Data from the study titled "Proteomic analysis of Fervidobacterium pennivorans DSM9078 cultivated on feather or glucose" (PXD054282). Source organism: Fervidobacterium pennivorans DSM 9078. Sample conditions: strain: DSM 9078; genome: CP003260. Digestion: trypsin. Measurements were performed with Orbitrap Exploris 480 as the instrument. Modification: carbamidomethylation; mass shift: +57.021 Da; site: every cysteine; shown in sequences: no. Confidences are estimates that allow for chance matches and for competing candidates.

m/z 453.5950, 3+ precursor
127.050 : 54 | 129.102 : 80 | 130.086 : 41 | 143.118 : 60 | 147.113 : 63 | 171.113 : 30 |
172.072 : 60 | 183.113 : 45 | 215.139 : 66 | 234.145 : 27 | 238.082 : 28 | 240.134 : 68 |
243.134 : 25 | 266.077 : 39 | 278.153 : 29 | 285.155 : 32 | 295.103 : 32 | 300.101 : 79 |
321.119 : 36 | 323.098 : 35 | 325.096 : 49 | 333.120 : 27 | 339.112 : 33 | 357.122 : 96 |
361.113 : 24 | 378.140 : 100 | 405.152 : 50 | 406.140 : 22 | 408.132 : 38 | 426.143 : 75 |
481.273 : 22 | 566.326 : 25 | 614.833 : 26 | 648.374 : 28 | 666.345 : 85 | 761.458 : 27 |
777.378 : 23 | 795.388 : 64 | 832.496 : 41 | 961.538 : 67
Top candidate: LNGIEALKEIMK
Confidence: almost certain
Alternative assignments: none
Modifications: none
Molecular formula: C60H107N15O18S
Theoretical neutral mass: 1357.7639 Da
Error: -0.6 ppm
Cleavages seen: 8 of 11
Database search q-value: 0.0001
Protein: Protein-glutamate methylesterase/protein-glutamine glutaminase (cheB, H9UCJ2)
Protein positions: 64-75
Organism: Fervidobacterium pennivorans
Precursor neutral mass: 1357.763 Da
Order not shown by the fragments: L1-N2, K8-I10
Explained peaks:
129.10: y1-H2O
130.09: y1-NH3
147.11: y1
278.15: y2
285.16: b3
481.27: y8²⁺
566.33: y10²⁺
614.83: y11-NH3²⁺
648.37: y5
761.46: y6
832.50: y7
961.54: y8